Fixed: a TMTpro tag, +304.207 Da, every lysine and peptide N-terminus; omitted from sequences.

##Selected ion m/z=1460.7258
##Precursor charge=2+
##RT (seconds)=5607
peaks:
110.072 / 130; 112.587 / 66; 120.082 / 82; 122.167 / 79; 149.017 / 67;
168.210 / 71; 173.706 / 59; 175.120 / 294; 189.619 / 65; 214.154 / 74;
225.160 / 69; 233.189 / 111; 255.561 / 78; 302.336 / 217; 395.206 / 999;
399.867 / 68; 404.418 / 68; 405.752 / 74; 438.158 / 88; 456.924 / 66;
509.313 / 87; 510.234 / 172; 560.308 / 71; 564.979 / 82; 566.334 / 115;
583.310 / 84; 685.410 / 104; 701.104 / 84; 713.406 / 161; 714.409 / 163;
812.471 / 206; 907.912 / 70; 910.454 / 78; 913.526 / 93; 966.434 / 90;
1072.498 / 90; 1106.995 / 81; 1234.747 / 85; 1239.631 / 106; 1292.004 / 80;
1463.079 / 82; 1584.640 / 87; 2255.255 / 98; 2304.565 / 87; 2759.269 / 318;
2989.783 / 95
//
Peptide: GFGFVTM(ox)TNYDEAAMAIASLN(deam)GYR (strong, 85%)
Modified residues: oxidation on M7 and deamidation on N21
Mass error: +21.5 ppm
Matched intensity: 41%
Bond coverage: 8 of 23
Measured neutral mass: 2919.437 Da
Order taken from the database: G1-F2, M7-L20, G22-Y23
Peaks accounted for: 175.120 = y1, 395.206 = y3, 510.234 = y4, 509.313 = b2, 566.334 = b3, 713.406 = b4, 812.471 = b5, 913.526 = b6, 685.410 = a4, 120.082 = Imm-F

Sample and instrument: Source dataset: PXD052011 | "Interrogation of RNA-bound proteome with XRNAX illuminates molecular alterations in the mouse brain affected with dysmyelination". The sample originates from Mus musculus. Conditions of this sample: material: whole brain. Proteolysis was carried out with trypsin. For these measurements the instrument was Q Exactive HF-X and fragmentation was done by HCD.